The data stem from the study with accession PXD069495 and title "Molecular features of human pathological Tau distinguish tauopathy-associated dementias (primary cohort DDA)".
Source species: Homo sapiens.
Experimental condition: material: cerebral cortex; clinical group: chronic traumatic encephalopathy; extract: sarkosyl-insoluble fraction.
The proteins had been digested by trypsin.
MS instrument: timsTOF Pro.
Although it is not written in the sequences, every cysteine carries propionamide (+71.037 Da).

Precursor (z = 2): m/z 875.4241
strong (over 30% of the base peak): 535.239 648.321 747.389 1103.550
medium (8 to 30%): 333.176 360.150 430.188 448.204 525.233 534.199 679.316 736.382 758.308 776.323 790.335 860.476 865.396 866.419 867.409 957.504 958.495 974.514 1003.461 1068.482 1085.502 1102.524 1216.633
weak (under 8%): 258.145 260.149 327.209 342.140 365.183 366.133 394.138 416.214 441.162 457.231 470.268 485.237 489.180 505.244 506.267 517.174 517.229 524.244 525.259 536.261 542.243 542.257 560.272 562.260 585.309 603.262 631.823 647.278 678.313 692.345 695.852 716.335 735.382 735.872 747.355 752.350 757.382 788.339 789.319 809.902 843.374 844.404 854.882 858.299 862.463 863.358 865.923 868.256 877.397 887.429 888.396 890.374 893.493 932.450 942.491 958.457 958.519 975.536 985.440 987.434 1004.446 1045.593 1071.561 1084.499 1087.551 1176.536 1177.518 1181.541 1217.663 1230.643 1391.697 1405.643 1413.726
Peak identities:
258.145	y2-H2O
333.176	y3
342.140	b4-H2O
360.150	b4
430.188	y4-H2O
448.204	y4
517.174	b5-NH3
517.229	y5-H2O
534.199	b5
535.239	y5
647.278	b6
648.321	y6
695.852	y12(2+)
747.389	y7
758.308	b7-H2O
776.323	b7
860.476	y8
866.419	prec-H2O(2+)
890.374	b8
957.504	y9-NH3
974.514	y9
985.440	b9-H2O
1003.461	b9
1084.499	b10-H2O
1085.502	b10-NH3
1102.524	b10
1103.550	y10
1216.633	y11
Shortlist:
* SGTNCLENLVISN[Deamidated]GEK [0.98]
Mods: deamidation on N13 | Error: +4.9 ppm | Cleavages seen: 10 of 15 | Source protein: Brefeldin A-inhibited guanine nucleotide-exchange protein 2 (ARFGEF2, Q9Y6D5) | Order not fixed by the main ion series: S1-N4, G14-K16